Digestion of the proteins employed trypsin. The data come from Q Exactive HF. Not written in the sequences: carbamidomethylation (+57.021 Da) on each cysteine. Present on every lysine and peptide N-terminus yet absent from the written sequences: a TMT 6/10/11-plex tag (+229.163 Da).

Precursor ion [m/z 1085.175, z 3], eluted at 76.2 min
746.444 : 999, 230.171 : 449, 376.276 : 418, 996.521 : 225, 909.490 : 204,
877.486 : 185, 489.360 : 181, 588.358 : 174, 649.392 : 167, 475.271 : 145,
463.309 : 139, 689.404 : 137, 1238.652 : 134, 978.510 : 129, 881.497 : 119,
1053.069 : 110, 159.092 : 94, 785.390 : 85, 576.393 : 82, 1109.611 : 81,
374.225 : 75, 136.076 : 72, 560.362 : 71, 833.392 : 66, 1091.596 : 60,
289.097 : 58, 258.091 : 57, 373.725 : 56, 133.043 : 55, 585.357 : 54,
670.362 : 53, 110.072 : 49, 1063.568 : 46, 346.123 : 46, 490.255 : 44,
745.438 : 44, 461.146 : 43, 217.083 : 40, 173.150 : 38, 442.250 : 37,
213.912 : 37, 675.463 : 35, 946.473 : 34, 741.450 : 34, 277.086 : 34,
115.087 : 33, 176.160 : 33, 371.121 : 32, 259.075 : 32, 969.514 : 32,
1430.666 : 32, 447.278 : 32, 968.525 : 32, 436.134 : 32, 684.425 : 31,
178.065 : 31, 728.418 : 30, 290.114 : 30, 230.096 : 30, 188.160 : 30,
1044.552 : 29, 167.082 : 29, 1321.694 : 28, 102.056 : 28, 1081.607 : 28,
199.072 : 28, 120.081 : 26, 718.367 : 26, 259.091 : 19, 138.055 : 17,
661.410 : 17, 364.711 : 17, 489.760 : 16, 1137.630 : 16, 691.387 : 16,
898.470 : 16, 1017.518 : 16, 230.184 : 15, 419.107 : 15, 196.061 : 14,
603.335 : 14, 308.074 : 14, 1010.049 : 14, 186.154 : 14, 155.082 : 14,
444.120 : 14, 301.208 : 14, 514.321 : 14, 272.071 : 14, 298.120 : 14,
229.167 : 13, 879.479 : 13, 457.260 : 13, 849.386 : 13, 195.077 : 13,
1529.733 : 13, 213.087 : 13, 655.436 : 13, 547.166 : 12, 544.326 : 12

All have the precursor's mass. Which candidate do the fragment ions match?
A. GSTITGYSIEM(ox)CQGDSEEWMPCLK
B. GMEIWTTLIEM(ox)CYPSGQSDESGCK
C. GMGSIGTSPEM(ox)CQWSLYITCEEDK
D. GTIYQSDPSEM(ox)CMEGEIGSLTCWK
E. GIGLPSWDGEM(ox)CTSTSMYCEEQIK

Choice A, GSTITGYSIEM(ox)CQGDSEEWMPCLK. Tally of matched b and y ions: 15 for A, 1 for B, 2 for C, 2 for D and 2 for E.

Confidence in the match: confident
Annotated peaks: Imm-E 102.056 | Imm-C(cam) 133.043 | Imm-Y 136.076 | Imm-W 159.092 | internal-SE-H2O 199.072 | internal-SE 217.083 | internal-PC-CO 230.096 | tag ion 230.171 | internal-PC 258.091 | internal-EM(ox)-H2O 259.075 | internal-EE 259.091 | internal-EM(ox) 277.086 | internal-CQ 289.097 | internal-M(ox)C 308.074 | internal-SEE 346.123 | y4²⁺ 373.725 | b2 374.225 | y1 376.276 | internal-M(ox)CQ 436.134 | a3 447.278 | b3-H2O 457.260 | internal-CQGD 461.146 | b3 475.271 | y2 489.360 | a4 560.362 | b4 588.358 | y3 649.392 | a5 661.410 | b5 689.404 | b6-H2O 728.418 | y4 746.444 | y5 877.486 | a7 881.497 | b7 909.490 | a8 968.525 | b8-H2O 978.510 | b8 996.521 | y6 1063.568 | a9 1081.607 | b9-H2O 1091.596 | b9 1109.611 | b10 1238.652 | b11-CH4SO 1321.694